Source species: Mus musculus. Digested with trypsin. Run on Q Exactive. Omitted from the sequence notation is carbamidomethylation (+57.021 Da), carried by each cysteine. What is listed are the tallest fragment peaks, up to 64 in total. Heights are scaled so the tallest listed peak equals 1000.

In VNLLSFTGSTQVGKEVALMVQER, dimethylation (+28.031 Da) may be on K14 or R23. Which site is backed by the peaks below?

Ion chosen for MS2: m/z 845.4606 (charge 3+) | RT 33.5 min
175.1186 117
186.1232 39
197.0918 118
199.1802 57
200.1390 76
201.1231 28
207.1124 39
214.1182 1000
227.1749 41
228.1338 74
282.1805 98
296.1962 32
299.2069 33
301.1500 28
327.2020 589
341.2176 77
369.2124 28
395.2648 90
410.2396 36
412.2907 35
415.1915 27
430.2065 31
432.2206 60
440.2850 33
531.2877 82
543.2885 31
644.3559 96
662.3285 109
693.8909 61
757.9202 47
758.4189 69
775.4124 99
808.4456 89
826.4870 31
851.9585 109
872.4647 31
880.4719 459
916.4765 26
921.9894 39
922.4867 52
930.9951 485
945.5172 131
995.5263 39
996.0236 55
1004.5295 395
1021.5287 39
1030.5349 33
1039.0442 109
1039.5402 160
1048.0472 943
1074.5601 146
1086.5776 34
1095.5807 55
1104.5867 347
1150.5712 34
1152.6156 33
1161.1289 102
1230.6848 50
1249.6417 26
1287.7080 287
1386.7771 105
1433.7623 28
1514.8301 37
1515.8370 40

The signal assigned to y1 at 175.1186, y8 at 945.5172 and y9 at 1074.5601 is compatible with K14 and not with R23. The modified site is K14, giving VNLLSFTGSTQVGK[Dimethyl]EVALMVQER.

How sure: 0.90
Interpreted peaks: 175.1186 y1, 432.2206 y3, 531.2877 y4, 662.3285 y5, 775.4124 y6, 945.5172 y8, 1074.5601 y9, 1230.6848 y10, 1287.7080 y11, 644.3559 y11^2+, 1386.7771 y12, 693.8909 y12^2+, 1514.8301 y13, 757.9202 y13^2+, 808.4456 y14^2+, 851.9585 y15^2+, 930.9951 y17^2+, 1004.5295 y18^2+, 1048.0472 y19^2+, 1104.5867 y20^2+, 1161.1289 y21^2+, 214.1182 b2, 327.2020 b3, 440.2850 b4, 415.1915 y3-NH3, 921.9894 y17-H2O^2+, 922.4867 y17-NH3^2+, 995.5263 y18-H2O^2+, 996.0236 y18-NH3^2+, 1039.0442 y19-H2O^2+, 1039.5402 y19-NH3^2+, 1095.5807 y20-H2O^2+, 1152.6156 y21-NH3^2+, 197.0918 b2-NH3, 186.1232 a2, 299.2069 a3, 412.2907 a4, 199.1802 internal LL-CO, 200.1390 internal NL-CO, 201.1231 internal LS, 227.1749 internal LL, 228.1338 internal NL, 341.2176 internal NLL, 758.4189 y13^2+ M+1, 1515.8370 y13 M+1